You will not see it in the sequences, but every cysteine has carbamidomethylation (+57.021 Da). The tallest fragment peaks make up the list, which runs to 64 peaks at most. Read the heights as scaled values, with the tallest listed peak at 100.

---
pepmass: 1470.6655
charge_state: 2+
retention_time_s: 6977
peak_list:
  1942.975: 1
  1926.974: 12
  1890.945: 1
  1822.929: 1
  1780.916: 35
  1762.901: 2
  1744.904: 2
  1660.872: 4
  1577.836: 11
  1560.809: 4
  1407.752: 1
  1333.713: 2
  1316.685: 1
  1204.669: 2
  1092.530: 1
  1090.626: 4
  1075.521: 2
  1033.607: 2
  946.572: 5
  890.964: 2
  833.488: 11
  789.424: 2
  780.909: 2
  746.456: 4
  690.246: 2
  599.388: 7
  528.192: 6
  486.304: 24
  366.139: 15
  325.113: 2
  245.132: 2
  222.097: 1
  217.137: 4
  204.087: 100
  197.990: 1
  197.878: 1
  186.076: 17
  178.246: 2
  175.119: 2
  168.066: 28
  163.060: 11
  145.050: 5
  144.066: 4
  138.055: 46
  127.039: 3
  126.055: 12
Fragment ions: 175.119 y1 +R, 486.304 y4 +PTL, 599.388 y5 +L, 746.456 y6 +F, 833.488 y7 +S, 946.572 y8 +L, 1033.607 y9 +S, 1090.626 y10 +G, 1204.669 y11 +N, 1333.713 y12 +E, 245.132 b2 +MI, 1092.530 b10, 1316.685 y12-NH3, 1075.521 b10-NH3, 217.137 a2, 138.055 HexNAc fragment oxonium, 144.066 HexNAc fragment oxonium, 168.066 HexNAc-2H2O oxonium, 186.076 HexNAc-H2O oxonium, 204.087 HexNAc oxonium, 366.139 HexHexNAc oxonium, 528.192 Hex2HexNAc oxonium, 789.424 Y0 2+, 890.964 Y1 2+, 1577.836 Y0, 1780.916 Y1, 1926.974 Y1+Fuc
Sequence: MIEN[Glycan:HexNAc2Hex5Fuc1]GSLSFLPTLR (high)
Calculated mass: 2939.3091 Da
Explained intensity: 86%
Backbone bonds with an ion: 10 of 13
Protein match: Biglycan (BGN, P21810)

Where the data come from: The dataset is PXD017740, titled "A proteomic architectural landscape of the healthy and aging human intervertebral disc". Taxon: Homo sapiens. Spatial proteomics of human lumbar intervertebral discs from a young and an aged cadaver, sampling 11 locations (outer and inner annulus fibrosus, nucleus pulposus and transition zone) across three disc levels to build a reference proteome and describe age-related changes. Sample conditions: material: intervertebral disc; extract: 4M guanidine hydrochloride extract, tryptic peptides; fraction: high pH reversed-phase fraction 2. The peptides come from proteins digested with trypsin. Spectra from Orbitrap Fusion Lumos, fragmentation method HCD.